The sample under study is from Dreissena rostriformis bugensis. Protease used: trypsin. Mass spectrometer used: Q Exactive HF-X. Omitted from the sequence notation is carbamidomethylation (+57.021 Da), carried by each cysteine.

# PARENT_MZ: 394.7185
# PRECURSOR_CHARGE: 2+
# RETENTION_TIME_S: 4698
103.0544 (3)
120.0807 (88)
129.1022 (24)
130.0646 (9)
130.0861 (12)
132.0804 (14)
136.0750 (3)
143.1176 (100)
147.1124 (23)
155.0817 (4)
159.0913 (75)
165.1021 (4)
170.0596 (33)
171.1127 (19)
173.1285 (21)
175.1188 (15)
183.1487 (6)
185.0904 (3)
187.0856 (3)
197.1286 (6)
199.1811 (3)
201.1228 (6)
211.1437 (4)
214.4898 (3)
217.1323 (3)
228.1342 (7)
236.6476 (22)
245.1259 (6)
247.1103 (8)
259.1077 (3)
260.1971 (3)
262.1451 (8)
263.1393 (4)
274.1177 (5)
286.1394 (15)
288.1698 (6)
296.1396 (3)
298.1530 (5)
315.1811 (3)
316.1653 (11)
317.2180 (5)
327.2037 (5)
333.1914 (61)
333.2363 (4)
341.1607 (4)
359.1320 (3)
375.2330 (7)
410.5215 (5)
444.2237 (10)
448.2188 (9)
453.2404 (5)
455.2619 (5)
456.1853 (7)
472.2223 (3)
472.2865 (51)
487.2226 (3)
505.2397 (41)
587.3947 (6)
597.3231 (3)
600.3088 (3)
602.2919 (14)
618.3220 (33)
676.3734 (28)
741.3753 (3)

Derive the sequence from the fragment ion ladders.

Precursor m/z 394.7185, charge 2+, neutral mass 787.422 Da.

The y ions, taken from the C-terminus, build up from water plus a proton (19.018):
y1 147.1124: +128.0946 = K
y2 333.1914: +186.0790 = W
y3 448.2188: +115.0274 = D
y4 505.2397: +57.0209 = G
y5 618.3220: +113.0823 = L/I
Mass difference, last y ion to MH+: 170.11 = a gap that could be A + V, or G + L/I

Putting the steps together: {170.11}LGDWK. This is not a full sequence. Any L could be I.

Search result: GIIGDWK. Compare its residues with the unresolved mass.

170.11 Da is GI, whose residues add up to 170.106.
The peptide's calculated mass is 787.423 Da.

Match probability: 0.98
Interpreted peaks: y1 (147.11) | y2 (333.19) | y3 (448.22) | y4 (505.24) | y5 (618.32) | b2 (171.11) | y1-H2O (129.10) | y1-NH3 (130.09) | y2-H2O (315.18) | y2-NH3 (316.17) | y5-H2O (600.31) | a2 (143.12) | int IGD (286.14) | int GDW (359.13) | imm. W (159.09)